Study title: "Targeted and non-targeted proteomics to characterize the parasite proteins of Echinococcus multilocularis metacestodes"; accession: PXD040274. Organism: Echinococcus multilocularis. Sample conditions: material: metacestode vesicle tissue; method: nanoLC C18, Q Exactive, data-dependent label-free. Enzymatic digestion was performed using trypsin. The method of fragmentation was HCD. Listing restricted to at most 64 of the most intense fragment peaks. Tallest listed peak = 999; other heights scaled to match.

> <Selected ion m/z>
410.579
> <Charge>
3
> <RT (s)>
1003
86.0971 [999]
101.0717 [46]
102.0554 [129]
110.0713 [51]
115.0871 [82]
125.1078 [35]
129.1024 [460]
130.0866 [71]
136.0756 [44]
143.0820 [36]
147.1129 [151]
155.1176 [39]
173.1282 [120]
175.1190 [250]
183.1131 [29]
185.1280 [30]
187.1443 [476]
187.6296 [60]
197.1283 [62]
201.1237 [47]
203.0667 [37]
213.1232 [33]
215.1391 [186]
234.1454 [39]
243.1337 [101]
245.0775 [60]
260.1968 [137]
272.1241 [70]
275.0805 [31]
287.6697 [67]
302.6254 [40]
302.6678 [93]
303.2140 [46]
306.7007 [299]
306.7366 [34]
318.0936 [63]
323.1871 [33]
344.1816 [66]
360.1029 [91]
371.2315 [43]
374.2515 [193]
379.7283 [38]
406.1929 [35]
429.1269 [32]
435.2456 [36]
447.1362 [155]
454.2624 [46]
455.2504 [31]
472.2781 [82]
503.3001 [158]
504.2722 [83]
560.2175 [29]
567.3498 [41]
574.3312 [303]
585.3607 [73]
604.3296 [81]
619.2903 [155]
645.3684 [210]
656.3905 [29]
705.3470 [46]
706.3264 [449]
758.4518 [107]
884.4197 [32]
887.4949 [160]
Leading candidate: KTIELAAEAKR
Assignment confidence: very high
Mods: none | Calculated monoisotopic mass: 1228.7139 Da | Intensity explained: 55% | Bond coverage: 7 of 10 | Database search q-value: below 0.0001 | Source protein: Glucosidase 2 subunit beta (EmuJ_000532800, A0A068Y6W2) | Protein's organism: Echinococcus multilocularis | Order taken from the database: K1-I3, A7-E8
Peak identities:
m/z 86.0971: immonium L/I
m/z 102.0554: immonium E
m/z 115.0871: internal AA-28
m/z 143.0820: internal AA
m/z 175.1190: y1
m/z 185.1280: internal LA
m/z 187.1443: internal TI-28
m/z 187.6296: y3^2
m/z 197.1283: internal TI-18
m/z 213.1232: b2-17
m/z 215.1391: internal TI
m/z 243.1337: internal IE
m/z 272.1241: internal AAE
m/z 287.6697: y5^2
m/z 303.2140: y2
m/z 323.1871: y6^2
m/z 344.1816: internal TIE
m/z 374.2515: y3
m/z 379.7283: y7^2
m/z 435.2456: y8-18^2
m/z 454.2624: b4-18
m/z 455.2504: b4-17
m/z 472.2781: b4
m/z 567.3498: b5-18
m/z 574.3312: y5
m/z 585.3607: b5
m/z 645.3684: y6
m/z 758.4518: y7
m/z 887.4949: y8